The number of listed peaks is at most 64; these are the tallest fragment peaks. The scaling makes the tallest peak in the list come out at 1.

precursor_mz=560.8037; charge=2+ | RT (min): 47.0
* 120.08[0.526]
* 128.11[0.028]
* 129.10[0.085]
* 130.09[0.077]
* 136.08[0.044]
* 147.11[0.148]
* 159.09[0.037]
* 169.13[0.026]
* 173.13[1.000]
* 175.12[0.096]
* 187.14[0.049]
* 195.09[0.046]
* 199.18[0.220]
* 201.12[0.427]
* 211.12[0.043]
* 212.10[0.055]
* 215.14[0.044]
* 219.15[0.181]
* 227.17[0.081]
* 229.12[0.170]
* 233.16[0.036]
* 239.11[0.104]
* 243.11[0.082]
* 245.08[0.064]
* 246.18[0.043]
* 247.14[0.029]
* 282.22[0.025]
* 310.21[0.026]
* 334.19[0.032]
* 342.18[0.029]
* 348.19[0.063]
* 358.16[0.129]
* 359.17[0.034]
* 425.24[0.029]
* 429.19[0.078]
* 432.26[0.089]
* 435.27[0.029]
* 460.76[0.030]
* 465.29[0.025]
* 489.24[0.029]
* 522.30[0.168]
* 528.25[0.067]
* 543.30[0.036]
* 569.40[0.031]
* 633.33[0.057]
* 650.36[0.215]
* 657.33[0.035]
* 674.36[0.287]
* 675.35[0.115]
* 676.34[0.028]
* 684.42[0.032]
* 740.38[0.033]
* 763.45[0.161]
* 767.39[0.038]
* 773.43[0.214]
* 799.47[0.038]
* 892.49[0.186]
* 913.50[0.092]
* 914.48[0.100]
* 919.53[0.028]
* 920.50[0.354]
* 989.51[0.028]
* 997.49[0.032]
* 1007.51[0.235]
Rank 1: IDELQSFLR
Conf.: confident, 99%
Modified residues: none | Precursor error: +0.4 ppm
Labelled peaks:
- immonium F, 120.08
- y1, 175.12
- a2, 201.12
- b2, 229.12
- int. SFL, 348.19
- b3, 358.16
- y3, 435.27
- y4, 522.30
- y5-NH3, 633.33
- y5, 650.36
- y6, 763.45
- y7, 892.49
- y8-H2O, 989.51
- y8, 1007.51

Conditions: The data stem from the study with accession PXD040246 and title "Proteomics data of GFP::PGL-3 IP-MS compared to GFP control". The material is from Caenorhabditis elegans. Experimental condition: material: embryos; treatment: heat stress (26 °C); extract: GFP-Trap immunoprecipitation. The digesting enzyme was trypsin. Acquisition: HCD on Orbitrap Exploris 480.